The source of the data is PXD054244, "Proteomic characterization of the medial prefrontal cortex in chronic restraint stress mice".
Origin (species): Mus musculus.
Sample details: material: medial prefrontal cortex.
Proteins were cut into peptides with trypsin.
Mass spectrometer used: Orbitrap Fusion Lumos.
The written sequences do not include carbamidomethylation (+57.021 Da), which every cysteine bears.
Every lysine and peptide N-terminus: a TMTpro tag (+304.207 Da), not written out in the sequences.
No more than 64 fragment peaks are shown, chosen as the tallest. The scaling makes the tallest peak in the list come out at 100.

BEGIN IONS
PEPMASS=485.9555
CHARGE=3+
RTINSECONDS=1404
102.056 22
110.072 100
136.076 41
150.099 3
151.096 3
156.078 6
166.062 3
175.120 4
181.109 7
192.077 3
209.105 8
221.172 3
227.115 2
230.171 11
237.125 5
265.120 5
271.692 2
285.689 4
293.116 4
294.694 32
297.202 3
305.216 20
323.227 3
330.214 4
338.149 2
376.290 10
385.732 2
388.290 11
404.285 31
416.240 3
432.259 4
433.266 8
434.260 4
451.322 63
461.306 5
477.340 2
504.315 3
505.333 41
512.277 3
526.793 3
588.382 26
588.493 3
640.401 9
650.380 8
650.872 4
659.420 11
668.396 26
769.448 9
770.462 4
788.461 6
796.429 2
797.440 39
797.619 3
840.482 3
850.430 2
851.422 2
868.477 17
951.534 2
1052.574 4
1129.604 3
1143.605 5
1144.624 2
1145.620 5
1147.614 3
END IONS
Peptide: VTYEAHK - 99%
Modified residues: only the fixed ones | Molecular formula: C54[13C]14H108N12[15N]4O18 | Theoretical neutral mass: 1454.8379 Da | Explained intensity: 80% | Backbone bonds with an ion: 6 of 6 | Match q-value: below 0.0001 | Observed mass: 1454.845 Da
Peak labels:
451.322: y1
588.382: y2
294.694: y2(2+)
659.420: y3
330.214: y3(2+)
788.461: y4
951.534: y5
1052.574: y6
526.793: y6(2+)
404.285: b1
505.333: b2
668.396: b3
797.440: b4
868.477: b5
385.732: y4-H2O(2+)
376.290: a1
477.340: a2
640.401: a3
769.448: a4
840.482: a5
181.109: internal AH-CO
209.105: internal AH
237.125: internal TY-CO
265.120: internal TY
293.116: internal YE
338.149: internal EAH
102.056: imm(E)
110.072: imm(H)
136.076: imm(Y)
305.216: tag ion